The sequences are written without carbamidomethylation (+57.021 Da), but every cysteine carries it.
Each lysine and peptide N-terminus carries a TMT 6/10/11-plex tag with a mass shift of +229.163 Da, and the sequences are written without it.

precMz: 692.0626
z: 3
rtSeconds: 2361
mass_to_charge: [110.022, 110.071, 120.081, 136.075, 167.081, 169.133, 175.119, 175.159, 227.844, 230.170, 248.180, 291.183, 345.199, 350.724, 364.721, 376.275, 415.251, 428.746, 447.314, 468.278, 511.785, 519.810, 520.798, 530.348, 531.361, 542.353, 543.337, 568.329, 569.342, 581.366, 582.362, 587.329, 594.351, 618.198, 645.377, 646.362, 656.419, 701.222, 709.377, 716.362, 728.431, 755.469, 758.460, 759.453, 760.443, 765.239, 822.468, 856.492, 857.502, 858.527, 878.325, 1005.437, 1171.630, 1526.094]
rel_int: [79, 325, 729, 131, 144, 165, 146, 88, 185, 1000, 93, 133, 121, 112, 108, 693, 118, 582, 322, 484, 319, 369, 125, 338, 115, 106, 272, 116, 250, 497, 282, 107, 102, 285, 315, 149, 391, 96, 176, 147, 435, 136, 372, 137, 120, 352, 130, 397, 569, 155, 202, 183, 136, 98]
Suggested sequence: THLFQPSLVLDM(+15.99)AK
P(correct): 99%
Chemical formula: C89[13C]8H158N20[15N]2O25S
Calculated monoisotopic mass: 2073.1698 Da
Intensity explained: 56%
Observed mass: 2073.166 Da
Fragment annotation: 110.071 = imm(H), 120.081 = imm(F), 230.170 = tag ion, 291.183 = b3++, 364.721 = b4++, 376.275 = y1, 428.746 = b5++, 447.314 = y2, 468.278 = b2, 511.785 = b7-H2O++, 520.798 = b7++, 530.348 = y3-CH4SO, 568.329 = b8-H2O++, 581.366 = b3, 594.351 = y3, 645.377 = y4-CH4SO, 709.377 = y4, 728.431 = b4, 758.460 = y5-CH4SO, 822.468 = y5, 856.492 = b5

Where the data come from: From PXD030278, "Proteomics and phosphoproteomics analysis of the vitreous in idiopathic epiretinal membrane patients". The sample material stems from Homo sapiens. Experimental condition: material: vitreous humor. Digestion of the proteins employed trypsin. The spectra come from Orbitrap Exploris 480, and fragmentation was by HCD.